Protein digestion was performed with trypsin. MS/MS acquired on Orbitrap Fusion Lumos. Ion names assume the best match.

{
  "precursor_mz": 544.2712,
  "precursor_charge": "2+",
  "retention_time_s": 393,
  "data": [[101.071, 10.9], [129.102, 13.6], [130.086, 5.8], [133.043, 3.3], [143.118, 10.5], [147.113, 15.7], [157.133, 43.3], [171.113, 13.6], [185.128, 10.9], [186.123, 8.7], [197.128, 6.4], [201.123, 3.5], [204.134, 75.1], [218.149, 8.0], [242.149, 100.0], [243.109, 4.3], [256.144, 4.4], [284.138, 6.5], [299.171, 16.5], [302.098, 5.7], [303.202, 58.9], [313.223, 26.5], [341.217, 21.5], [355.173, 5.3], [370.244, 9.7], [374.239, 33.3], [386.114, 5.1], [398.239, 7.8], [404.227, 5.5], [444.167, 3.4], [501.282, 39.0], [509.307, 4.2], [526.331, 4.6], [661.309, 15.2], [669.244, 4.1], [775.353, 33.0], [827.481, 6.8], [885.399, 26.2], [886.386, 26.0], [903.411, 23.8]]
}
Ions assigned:
147.113  y1+ +K
218.149  y2+ +A
404.227  y3+ +W
501.282  y4+ +P
661.309  y5+ +C[Carbamidomethyl]
775.353  y6+ +N
903.411  y7+ +Q
185.128  b2+ +AL
129.102  y1-H2O+
130.086  y1-NH3+
201.123  y2-NH3+
886.386  y7-NH3+
157.133  a2+
355.173  int PWA
444.167  int C[Carbamidomethyl]PW
101.071  Q immonium
133.043  C(cam) immonium
Interpretation: ALQNC[Carbamidomethyl]PWAK (0.99)
Calculated mass: 1086.5280 Da | Error: -0.2 ppm | Intensity explained: 37% | Bond coverage: 7 of 8 | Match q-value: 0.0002 | Neutral mass: 1086.528 Da | Order not fixed by the main ion series: A1-L2